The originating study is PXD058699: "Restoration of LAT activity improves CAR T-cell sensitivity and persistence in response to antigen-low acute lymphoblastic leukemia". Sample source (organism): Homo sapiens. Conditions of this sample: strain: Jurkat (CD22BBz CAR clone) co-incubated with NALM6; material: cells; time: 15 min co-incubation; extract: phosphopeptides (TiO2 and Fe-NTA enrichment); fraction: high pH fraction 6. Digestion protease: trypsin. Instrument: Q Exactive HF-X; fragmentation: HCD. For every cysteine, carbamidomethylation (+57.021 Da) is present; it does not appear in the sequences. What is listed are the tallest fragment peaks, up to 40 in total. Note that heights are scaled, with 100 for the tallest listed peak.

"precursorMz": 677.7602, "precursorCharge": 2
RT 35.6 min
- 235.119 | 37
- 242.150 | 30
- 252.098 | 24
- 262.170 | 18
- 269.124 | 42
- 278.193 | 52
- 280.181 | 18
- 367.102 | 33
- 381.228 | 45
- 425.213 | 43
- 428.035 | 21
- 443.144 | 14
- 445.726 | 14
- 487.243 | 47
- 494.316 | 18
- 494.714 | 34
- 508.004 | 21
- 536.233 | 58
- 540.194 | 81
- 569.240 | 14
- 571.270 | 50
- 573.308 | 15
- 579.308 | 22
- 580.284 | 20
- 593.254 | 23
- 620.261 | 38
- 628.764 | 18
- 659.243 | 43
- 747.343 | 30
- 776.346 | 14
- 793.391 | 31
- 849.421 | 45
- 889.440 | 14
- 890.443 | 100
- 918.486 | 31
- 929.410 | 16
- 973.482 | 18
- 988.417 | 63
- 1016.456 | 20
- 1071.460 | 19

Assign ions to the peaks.
y2-H2O at 262.170, b3-H3PO4 at 269.124, y2 at 280.181, b3 at 367.102, y3 at 381.228, y8-H3PO4 2+ at 445.726, y4 at 494.316, y8 2+ at 494.714, y9-H3PO4 2+ at 536.233, y10-H3PO4 2+ at 593.254, y6 at 776.346, y7-H3PO4 at 793.391, y8-H3PO4 at 890.443, y8 at 988.417, y9-H3PO4 at 1071.460

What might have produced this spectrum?
ANT(+79.97)PDS(+79.97)DITEK(+4.03)
Confidence: 0.99

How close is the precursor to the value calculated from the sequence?
The calculated m/z is 677.7593, so the error is +1.3 ppm.

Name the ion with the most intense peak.
m/z 890.443 is assigned as y8-H3PO4, that is, the last 8 residues (PDSDITEK), charge 1+ after loss of phosphoric acid.